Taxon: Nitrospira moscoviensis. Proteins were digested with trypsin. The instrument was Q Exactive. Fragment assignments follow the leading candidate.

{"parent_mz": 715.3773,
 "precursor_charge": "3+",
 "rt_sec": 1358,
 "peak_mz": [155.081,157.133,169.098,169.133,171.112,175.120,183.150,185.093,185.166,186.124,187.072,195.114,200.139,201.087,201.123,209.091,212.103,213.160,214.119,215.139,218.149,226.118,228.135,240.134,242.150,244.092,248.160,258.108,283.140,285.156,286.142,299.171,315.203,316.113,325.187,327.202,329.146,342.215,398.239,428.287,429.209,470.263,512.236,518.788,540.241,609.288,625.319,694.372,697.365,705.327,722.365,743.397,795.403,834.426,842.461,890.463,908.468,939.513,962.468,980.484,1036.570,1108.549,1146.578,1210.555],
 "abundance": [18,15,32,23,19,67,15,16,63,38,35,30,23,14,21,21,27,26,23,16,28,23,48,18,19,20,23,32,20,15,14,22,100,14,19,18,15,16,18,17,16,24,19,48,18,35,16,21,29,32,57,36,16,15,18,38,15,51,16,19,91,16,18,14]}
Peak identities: 218.149: y2 +AK, 315.203: y3 +P, 428.287: y4 +L, 743.397: y7 +GEE, 842.461: y8 +V, 939.513: y9 +P, 470.263: y9++, 1036.570: y10 +P, 518.788: y10++, 244.092: b3 +GAD, 429.209: b5 +GK, 705.327: b7 +EF, 980.484: b9 +KF, 1108.549: b10 +Q, 200.139: y2-H2O, 201.123: y2-NH3, 540.241: b6-H2O, 962.468: b9-H2O, 286.142: internal VGE, 316.113: internal GEE, 512.236: internal PVGEE, 609.288: internal PPVGEE, 625.319: internal PVGEEL
Sequence: GADGKEFKFQPPVGEELPAK
Certainty: 99%
Close rivals: none
Modified residues: none | Formula: C98H150N24O30 | Precursor mass error: +7.0 ppm | Intensity explained: 40% | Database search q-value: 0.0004 | From protein: Aconitate hydratase A (acnA, A0A0K2G845) | Protein positions: 487-506 | Taxon: Nitrospira moscoviensis | Order not shown by the fragments: G1-D3, G4-K5, E6-F7, K8-F9, G14-E16, A19-K20